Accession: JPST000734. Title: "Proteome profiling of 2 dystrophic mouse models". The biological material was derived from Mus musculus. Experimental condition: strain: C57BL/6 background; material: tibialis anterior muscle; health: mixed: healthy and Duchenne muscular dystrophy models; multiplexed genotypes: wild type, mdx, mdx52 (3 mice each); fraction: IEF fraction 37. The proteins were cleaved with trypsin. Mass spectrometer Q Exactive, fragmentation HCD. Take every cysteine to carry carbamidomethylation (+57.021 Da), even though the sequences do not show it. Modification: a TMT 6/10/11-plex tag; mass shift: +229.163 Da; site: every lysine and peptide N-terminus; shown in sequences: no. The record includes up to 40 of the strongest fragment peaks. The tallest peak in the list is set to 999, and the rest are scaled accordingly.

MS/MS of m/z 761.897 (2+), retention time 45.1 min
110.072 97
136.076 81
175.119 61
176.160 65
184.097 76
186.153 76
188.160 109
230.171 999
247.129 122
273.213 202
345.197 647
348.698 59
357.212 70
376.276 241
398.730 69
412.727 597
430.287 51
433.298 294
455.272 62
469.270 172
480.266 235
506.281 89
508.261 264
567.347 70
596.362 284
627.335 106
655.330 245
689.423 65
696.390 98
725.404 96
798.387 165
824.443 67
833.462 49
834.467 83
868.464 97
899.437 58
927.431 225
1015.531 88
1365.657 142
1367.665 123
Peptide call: DYFE[Methyl]EYGK (fairly high)
PTMs: methylation on E4
Chemical formula: C66[13C]8H105N11[15N]2O21
Cleavages seen: 7 of 7
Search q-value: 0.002
Protein: Heterogeneous nuclear ribonucleoproteins A2/B1 (Hnrnpa2b1, O88569)
Protein positions: 130-137
Organism: Mus musculus
Ion assignments: 136.076 (immonium Y) | 230.171 (cleaved tag) | 345.197 (b1) | 376.276 (y1) | 433.298 (y2) | 480.266 (a2) | 508.261 (b2) | 596.362 (y3) | 627.335 (a3) | 655.330 (b3) | 725.404 (y4) | 798.387 (b4) | 868.464 (y5) | 899.437 (a5) | 927.431 (b5) | 1015.531 (y6)